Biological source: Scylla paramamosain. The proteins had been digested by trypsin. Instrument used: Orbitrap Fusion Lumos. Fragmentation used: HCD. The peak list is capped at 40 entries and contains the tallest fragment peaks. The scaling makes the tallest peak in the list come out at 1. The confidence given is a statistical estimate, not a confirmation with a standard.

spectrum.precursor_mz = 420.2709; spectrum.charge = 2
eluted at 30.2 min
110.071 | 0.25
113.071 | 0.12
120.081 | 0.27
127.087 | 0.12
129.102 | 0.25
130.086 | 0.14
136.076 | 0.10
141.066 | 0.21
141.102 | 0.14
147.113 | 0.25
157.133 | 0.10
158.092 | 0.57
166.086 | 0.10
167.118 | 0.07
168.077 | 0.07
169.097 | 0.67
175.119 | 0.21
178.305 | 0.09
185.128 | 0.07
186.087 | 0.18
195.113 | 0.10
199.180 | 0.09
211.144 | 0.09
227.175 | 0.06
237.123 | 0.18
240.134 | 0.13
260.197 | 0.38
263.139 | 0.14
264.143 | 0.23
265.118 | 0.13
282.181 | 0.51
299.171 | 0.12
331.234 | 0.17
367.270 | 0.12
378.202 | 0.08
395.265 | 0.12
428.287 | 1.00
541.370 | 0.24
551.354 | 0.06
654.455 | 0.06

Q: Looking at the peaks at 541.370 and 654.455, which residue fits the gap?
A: A gap of 113.085 fits leucine or isoleucine (L/I), residue mass 113.084.

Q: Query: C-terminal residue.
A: Lysine (K)

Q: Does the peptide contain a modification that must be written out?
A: None.

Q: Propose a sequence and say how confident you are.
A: NALLPAIK
Reliability: almost certain

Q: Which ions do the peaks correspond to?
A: y1-H2O 129.102, y1-NH3 130.086, internal PA-CO 141.102, y1 147.113, internal AL-CO 157.133, a2 158.092, b2-H2O 168.077, internal PA 169.097, internal AL 185.128, b2 186.087, internal LL-CO 199.180, internal LP 211.144, internal LL 227.175, y2 260.197, internal LPA 282.181, b3 299.171, y3 331.234, internal ALLP 395.265, y4 428.287, y5 541.370, y6 654.455